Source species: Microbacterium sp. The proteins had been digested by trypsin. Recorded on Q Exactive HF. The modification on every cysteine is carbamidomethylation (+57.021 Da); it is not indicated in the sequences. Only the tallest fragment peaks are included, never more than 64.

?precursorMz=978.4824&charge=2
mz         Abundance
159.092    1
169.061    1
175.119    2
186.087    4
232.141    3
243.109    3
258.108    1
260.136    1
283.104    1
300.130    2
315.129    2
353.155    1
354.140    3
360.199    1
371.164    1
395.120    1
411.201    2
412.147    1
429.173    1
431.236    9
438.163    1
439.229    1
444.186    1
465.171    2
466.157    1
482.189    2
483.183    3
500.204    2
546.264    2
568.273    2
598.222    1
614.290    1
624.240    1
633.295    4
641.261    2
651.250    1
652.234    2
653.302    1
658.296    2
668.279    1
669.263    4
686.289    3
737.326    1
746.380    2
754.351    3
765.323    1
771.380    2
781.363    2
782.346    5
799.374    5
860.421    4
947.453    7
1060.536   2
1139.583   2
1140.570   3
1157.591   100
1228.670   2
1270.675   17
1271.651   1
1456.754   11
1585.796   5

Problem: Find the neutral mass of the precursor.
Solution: The neutral mass is 1954.950 Da, from (m/z − 1.00728) × 2.

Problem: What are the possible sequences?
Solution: ANGQEWLPLSNLSDAQGR
Assignment confidence: 99%

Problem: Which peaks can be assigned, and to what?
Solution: 159.092 = Imm-W, 169.061 = b2-NH3, 175.119 = y1, 186.087 = b2, 232.141 = y2, 243.109 = b3, 258.108 = int QE, 300.130 = int NGQ, 315.129 = int GQE, 353.155 = b4-H2O, 354.140 = b4-NH3, 360.199 = y3, 371.164 = b4, 429.173 = int NGQE, 431.236 = y4, 444.186 = int QEW, 483.183 = b5-NH3, 546.264 = y5, 633.295 = y6, 658.296 = a6, 668.279 = b6-H2O, 669.263 = b6-NH3, 686.289 = b6, 746.380 = y7, 771.380 = a7, 781.363 = b7-H2O, 782.346 = b7-NH3, 799.374 = b7, 860.421 = y8, 947.453 = y9, 1060.536 = y10, 1139.583 = y11-H2O, 1140.570 = y11-NH3, 1157.591 = y11, 1270.675 = y12, 1456.754 = y13, 1585.796 = y14